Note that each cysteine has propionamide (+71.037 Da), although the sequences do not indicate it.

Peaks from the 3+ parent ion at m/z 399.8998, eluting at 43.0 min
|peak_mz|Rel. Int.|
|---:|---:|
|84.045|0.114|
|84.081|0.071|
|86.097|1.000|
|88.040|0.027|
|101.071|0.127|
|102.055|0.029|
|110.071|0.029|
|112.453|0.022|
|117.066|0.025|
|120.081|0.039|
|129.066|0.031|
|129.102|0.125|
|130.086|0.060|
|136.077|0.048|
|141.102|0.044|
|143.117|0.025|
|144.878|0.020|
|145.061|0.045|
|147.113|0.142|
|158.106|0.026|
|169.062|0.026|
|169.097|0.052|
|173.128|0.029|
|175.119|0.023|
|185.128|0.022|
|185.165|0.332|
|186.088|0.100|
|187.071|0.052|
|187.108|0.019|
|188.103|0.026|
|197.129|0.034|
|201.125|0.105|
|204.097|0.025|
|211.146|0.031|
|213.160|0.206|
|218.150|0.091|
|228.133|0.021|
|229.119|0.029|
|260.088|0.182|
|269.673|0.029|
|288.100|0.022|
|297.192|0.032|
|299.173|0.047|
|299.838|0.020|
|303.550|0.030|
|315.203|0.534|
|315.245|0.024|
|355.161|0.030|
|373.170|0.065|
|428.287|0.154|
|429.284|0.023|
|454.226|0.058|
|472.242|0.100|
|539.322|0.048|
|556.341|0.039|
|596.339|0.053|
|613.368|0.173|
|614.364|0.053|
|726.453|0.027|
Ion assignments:
147.11 → y1
218.15 → y2
315.20 → y3
158.11 → y3++
428.29 → y4
556.34 → y5
613.37 → y6
726.45 → y7
213.16 → b2
472.24 → b5
129.10 → y1-H2O
130.09 → y1-NH3
201.13 → y2-NH3
297.19 → y3-H2O
539.32 → y5-NH3
596.34 → y6-NH3
454.23 → b5-H2O
185.17 → a2
117.07 → int(SG-CO)
141.10 → int(PA-CO)
145.06 → int(SG)
169.10 → int(PA)
186.09 → int(GQ)
211.15 → int(LP)
229.12 → int(DL)
260.09 → int(SGD)
299.17 → int(LGQ)
373.17 → int(LSGD)
84.05 → Imm-Q-NH3
84.08 → Imm-K-NH3
86.10 → Imm-L/I
88.04 → Imm-D
101.07 → Imm-Q
Match: VLSGDLGQLPAK
Probability correct: 99%
Other possibilities: none found
Molecular formula: C53H92N14O17 | Monoisotopic mass: 1196.6765 Da | Explained intensity: 85% | Cleavages seen: 8 of 11 | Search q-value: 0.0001 | From protein: Phosphoenolpyruvate carboxykinase [GTP], mitochondrial (PCK2, F1MDS3) | Location: 32-43 | Organism: Bos taurus | Observed mass: 1196.678 Da

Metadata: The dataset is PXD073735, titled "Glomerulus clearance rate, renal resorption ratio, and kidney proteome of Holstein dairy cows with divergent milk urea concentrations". The sample analysed here came from Bos taurus. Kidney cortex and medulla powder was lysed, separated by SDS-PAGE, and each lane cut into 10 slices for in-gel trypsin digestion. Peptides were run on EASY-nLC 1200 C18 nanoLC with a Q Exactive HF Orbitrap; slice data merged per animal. Sample details: strain: German Holstein; material: kidney cortex and medulla; medium: total mixed ration, 15% crude protein. The enzyme used for digestion was trypsin. Instrument: Q Exactive HF.